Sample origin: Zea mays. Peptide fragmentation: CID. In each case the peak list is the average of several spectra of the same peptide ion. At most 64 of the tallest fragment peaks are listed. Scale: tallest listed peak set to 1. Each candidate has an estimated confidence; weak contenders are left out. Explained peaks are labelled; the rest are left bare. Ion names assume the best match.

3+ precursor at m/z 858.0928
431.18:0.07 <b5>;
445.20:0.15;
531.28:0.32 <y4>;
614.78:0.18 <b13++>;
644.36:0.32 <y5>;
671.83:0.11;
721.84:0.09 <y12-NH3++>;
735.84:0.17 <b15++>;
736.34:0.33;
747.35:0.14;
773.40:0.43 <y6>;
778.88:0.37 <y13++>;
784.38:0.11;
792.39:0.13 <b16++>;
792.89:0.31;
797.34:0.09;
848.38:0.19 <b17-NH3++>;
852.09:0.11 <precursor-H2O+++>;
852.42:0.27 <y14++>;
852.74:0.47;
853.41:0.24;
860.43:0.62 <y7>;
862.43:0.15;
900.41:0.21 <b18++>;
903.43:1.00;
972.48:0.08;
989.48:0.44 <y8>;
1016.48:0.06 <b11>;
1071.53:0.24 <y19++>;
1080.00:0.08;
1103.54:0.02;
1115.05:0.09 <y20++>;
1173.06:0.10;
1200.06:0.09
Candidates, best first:
1. AASNSGAGRPFPDLEIESELNELR (probable, 90%)
Calculated monoisotopic mass: 2571.2565 Da; Intensity explained: 56%; Residues whose order the peaks leave open: A1-N4, G6-P10, P12-D13, L14-E15, N21-R24